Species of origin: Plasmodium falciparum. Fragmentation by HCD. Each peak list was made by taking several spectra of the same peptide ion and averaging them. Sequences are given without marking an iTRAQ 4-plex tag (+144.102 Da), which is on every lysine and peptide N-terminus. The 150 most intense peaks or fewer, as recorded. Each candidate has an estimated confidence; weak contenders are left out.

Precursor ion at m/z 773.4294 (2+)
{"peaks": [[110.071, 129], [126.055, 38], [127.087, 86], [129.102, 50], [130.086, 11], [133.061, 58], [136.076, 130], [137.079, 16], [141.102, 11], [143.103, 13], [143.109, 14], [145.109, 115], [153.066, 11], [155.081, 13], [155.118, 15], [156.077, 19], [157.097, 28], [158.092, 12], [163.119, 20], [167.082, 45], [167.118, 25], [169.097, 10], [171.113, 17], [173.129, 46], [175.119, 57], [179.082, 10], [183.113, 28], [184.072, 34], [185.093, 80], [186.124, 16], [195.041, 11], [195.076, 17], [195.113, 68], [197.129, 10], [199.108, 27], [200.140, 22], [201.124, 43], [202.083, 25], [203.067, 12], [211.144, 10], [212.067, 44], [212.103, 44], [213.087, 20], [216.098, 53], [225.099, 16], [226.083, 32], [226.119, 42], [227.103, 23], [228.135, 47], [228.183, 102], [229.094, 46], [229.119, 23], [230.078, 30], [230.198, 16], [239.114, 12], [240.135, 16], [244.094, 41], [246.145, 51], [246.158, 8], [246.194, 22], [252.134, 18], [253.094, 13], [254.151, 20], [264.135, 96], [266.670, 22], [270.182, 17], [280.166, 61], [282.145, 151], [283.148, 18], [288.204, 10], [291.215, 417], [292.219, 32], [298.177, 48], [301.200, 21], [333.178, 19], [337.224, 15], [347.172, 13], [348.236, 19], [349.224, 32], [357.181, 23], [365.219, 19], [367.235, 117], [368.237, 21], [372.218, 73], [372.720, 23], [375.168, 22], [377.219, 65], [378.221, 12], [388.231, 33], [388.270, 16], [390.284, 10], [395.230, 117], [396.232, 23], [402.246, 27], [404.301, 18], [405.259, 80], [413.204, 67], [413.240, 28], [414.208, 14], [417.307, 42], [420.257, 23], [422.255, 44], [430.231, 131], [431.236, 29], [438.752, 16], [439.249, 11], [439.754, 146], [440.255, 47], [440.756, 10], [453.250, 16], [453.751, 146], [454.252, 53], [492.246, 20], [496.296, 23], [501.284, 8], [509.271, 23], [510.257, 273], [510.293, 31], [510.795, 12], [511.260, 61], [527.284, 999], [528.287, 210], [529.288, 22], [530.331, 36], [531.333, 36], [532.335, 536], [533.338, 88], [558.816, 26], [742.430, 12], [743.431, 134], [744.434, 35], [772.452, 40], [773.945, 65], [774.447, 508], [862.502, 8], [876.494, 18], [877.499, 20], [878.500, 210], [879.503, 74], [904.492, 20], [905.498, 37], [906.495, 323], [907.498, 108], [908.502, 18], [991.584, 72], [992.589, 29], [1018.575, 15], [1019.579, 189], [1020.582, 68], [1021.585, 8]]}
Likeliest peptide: KDPNYIPPSIN 0.99
Intensity explained: 60%
Order not fixed by the main ion series: P3-N4
Fragment ions: 133.061 -> y_1 | 136.076 -> imm. Y | 137.079 -> imm. Y isotope | 145.109 -> tag ion | 157.097 -> int(PS-28) | 167.082 -> int(PS-18) | 167.118 -> int(PP-28) | 173.129 -> int(SI-28) | 183.113 -> int(SI-18) | 185.093 -> int(PS) | 195.113 -> int(PP) | 201.124 -> int(SI) | 211.144 -> int(IP) | 212.103 -> int(PN) | 213.087 -> int(DP) | 228.135 -> y_2-18 | 229.119 -> y_2-17 | 246.145 -> y_2 | 264.135 -> int(PPS-18) | 280.166 -> int(PSI-18) | 282.145 -> int(PPS) | 283.148 -> int(PPS) isotope | 298.177 -> int(PSI) | 333.178 -> y_3 | 375.168 -> int(PNY) | 395.230 -> int(IPPS) | 396.232 -> int(IPPS) isotope | 413.204 -> y_4-17 | 414.208 -> y_4-17 isotope | 417.307 -> b_1 | 430.231 -> y_4 | 431.236 -> y_4 isotope | 453.751 -> b_5^2 | 454.252 -> b_5^2 isotope | 501.284 -> b_6-18^2 | 509.271 -> y_5-18 | 510.257 -> y_5-17 | 510.293 -> b_6^2 | 510.795 -> b_6^2 isotope | 511.260 -> y_5-17 isotope | 527.284 -> y_5 | 528.287 -> y_5 isotope | 529.288 -> y_5 2nd isotope | 532.335 -> b_2 | 533.338 -> b_2 isotope | 558.816 -> b_7^2 | 743.431 -> b_4 | 744.434 -> b_4 isotope | 878.500 -> a_5 | 879.503 -> a_5 isotope | 906.495 -> b_5 | 907.498 -> b_5 isotope | 908.502 -> b_5 2nd isotope | 991.584 -> a_6 | 992.589 -> a_6 isotope | 1019.579 -> b_6 | 1020.582 -> b_6 isotope | 1021.585 -> b_6 2nd isotope